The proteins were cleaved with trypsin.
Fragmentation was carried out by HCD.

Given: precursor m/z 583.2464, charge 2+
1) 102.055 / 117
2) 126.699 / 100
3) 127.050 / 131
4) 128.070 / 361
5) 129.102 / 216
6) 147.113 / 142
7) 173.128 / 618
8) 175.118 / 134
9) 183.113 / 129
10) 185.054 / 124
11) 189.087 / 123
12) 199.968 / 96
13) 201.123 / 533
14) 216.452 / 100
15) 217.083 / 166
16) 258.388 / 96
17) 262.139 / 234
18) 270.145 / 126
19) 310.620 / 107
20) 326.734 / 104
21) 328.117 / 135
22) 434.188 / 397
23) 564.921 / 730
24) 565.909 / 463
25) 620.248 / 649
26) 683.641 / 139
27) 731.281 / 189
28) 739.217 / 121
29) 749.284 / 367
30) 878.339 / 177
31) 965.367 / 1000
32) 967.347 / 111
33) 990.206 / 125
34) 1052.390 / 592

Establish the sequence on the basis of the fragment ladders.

The precursor at m/z 583.2464, charge 2+, has a neutral mass of 1164.478 Da.

Starting from water plus a proton (19.018), the y series reads from the C-terminus:
y1 147.113: +128.095 = K
y2 262.139: +115.026 = D
y4 434.188: +172.049 = a gap that could be D + G
y(n) 620.248: +186.060 = a gap that could be W, or A + D, or E + G
y(n) 749.284: +129.036 = E
y(n) 878.339: +129.055 = E
y(n) 965.367: +87.028 = S
y(n) 1052.390: +87.023 = S
From the last y ion up to MH+: 113.10 = L/I

So far the sequence reads LSSEE<186.060><172.049>DK, with masses in place of the unread parts. Mass does not tell L from I, so L stands for either.

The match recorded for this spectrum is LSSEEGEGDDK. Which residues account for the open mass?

Gap 186.060 -> GE (186.064)
Gap 172.049 -> GD (172.048)
Whole peptide: calculated 1164.478 Da, measured 1164.478.

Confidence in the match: 99%
Matched peaks:
147.113: y1
262.139: y2
434.188: y4
620.248: y6
749.284: y7
878.339: y8
965.367: y9
1052.390: y10
201.123: b2
129.102: y1-H2O
731.281: y7-H2O
183.113: b2-H2O
270.145: b3-H2O
173.128: a2
189.087: int(SE-CO)
217.083: int(SE)
102.055: immonium E